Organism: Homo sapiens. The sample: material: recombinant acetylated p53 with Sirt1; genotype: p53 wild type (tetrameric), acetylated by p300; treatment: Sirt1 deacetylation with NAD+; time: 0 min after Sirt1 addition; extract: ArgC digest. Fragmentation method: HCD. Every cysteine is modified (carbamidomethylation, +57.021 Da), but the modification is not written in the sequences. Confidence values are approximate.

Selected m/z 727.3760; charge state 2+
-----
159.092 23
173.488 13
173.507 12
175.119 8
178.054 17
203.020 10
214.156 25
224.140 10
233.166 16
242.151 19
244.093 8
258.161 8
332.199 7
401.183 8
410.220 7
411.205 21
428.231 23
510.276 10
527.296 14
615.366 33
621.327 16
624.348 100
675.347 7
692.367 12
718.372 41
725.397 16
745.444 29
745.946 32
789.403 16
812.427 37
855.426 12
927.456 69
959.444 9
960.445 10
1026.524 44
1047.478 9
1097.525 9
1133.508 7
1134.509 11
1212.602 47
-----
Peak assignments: 175.12 is y1; 624.35 is y6; 725.40 is y7; 812.43 is y8; 1026.52 is y10; 1212.60 is y11; 242.15 is b2; 428.23 is b3; 527.30 is b4; 927.46 is b8; 224.14 is b2-H2O; 410.22 is b3-H2O; 411.21 is b3-NH3; 510.28 is b4-NH3; 214.16 is a2; 718.37 is prec-H2O^2; 401.18 is int(WVD); 159.09 is imm(W)
Best hit: QLWVDSTPPPGTR (99%)
Modified residues: none | Theoretical neutral mass: 1452.7361 Da | Mass error: +0.9 ppm | Explained intensity: 63% | Bond coverage: 8 of 12 | From protein: Cellular tumor antigen p53 (TP53, P04637) | Taxon: Homo sapiens | Measured neutral mass: 1452.737 Da | Peptide ends: one end was not made by the enzyme | Stretches of unproven order: Q1-L2, P9-T12